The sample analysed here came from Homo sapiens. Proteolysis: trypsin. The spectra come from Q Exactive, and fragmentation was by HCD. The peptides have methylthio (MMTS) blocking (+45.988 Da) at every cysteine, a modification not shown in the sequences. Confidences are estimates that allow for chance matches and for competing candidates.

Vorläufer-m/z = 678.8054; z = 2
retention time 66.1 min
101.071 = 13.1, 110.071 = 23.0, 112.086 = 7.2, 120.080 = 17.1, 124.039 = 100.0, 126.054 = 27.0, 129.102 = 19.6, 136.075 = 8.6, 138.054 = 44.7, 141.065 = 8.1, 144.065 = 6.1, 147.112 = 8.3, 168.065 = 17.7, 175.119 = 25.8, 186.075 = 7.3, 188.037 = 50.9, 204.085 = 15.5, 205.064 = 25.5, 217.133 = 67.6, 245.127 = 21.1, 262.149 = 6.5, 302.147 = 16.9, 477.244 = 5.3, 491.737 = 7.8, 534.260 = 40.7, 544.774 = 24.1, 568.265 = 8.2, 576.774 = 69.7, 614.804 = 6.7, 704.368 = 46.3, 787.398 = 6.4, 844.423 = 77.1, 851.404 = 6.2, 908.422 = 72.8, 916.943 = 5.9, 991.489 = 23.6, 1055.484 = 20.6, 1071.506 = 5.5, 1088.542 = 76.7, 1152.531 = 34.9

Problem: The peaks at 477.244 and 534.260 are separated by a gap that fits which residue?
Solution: Peak-to-peak difference 57.016; matches glycine (G), residue mass 57.021.

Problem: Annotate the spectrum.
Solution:
844.423  y9-CH4SO
1088.542  y11-CH4SO
908.422  y9
576.774  y11 2+
704.368  y7
534.260  y5
1152.531  y11
175.119  y1
205.064  b2
544.774  y11-CH4SO 2+
991.489  y10-CH4SO
245.127  y2-NH3
1055.484  y10
120.080  imm F
302.147  PFG internal
568.265  y11-NH3 2+
141.065  b2-CH4SO
112.086  imm R-NH3
262.149  y2
787.398  y8-CH4SO
851.404  y8
477.244  y4

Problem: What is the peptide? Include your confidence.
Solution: GM(+15.99)PFGM(+15.99)GLGNTSR [almost certain]

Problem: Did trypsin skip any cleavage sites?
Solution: No missed cleavages.

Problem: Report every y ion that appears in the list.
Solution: y1, y2, y4, y5, y7, y8, y9, y10 and y11.

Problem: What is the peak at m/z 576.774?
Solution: m/z 576.774 = y11 2+; the last 11 residues (PFGMGLGNTSR), charge 2+.